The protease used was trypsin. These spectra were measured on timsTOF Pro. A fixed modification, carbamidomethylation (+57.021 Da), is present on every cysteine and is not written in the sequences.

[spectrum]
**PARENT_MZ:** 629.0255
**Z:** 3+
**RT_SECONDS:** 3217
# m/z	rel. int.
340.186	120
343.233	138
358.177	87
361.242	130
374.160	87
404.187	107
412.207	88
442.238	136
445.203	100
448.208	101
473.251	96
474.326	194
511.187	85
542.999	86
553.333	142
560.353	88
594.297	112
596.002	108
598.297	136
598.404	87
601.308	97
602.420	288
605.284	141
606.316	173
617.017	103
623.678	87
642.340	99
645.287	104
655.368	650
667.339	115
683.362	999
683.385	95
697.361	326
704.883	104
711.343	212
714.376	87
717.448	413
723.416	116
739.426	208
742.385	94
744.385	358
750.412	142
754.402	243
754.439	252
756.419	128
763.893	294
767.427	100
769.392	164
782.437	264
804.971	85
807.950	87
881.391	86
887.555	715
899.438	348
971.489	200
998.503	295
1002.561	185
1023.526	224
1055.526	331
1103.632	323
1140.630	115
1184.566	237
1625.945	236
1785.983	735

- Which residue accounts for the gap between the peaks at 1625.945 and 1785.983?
  Taking the difference yields 160.038, in agreement with cysteine (C) with carbamidomethylation, residue mass 160.031.

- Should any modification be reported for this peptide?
  No, nothing to report.

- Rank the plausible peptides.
  VCGRPLVTDGIDKLTLK (confident, 99%)

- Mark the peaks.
  343.233 is y3-H2O; 361.242 is y3; 374.160 is internal CGR; 442.238 is b8 2+; 474.326 is y4; 596.002 is y16 3+; 602.420 is y5; 655.368 is a6; 683.362 is b6; 697.361 is b13-H2O 2+; 717.448 is y6; 754.402 is b14-NH3 2+; 754.439 is a7; 782.437 is b7; 804.971 is y15-NH3 2+; 887.555 is y8; 998.503 is b9; 1055.526 is b10; 1103.632 is y10; 1625.945 is y15; 1785.983 is y16